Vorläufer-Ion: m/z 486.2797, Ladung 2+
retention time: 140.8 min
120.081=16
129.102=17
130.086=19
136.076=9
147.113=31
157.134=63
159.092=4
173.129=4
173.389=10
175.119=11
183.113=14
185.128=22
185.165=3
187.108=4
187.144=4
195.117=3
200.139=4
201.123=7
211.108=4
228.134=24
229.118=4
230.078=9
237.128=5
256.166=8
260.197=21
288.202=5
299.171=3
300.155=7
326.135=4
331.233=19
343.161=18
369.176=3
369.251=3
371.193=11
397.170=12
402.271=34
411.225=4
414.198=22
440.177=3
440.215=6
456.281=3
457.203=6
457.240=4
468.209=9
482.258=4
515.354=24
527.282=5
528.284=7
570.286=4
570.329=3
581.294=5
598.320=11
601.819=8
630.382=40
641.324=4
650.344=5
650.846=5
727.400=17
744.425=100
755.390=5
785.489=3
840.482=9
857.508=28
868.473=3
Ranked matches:
1. [+43.0058]-ALNDLAAIK: 80%
Peak assignments: 129.102 = y1-H2O, 130.086 = y1-NH3, 147.113 = y1, 157.134 = internal LA-CO, 185.128 = internal LA, 200.139 = a2, 201.123 = internal DL-CO, 228.134 = b2, 229.118 = internal DL, 230.078 = internal ND, 256.166 = internal LAA, 260.197 = y2, 300.155 = internal DLA, 331.233 = y3, 343.161 = internal LND, 369.251 = internal LAAI, 371.193 = internal DLAA, 402.271 = y4, 414.198 = internal NDLA, 440.177 = b4-NH3, 457.203 = b4, 515.354 = y5, 570.286 = b5, 630.382 = y6, 641.324 = b6, 727.400 = y7-NH3, 744.425 = y7, 840.482 = y8-NH3, 857.508 = y8

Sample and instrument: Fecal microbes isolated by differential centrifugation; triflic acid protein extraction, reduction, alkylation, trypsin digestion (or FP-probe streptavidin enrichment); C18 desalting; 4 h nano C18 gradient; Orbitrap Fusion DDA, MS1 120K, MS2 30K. Sample conditions: organism: human gut microbiota; material: fecal microbes (stool). The peptides come from proteins digested with trypsin. Tandem mass spectra were obtained on Orbitrap Fusion by means of HCD fragmentation.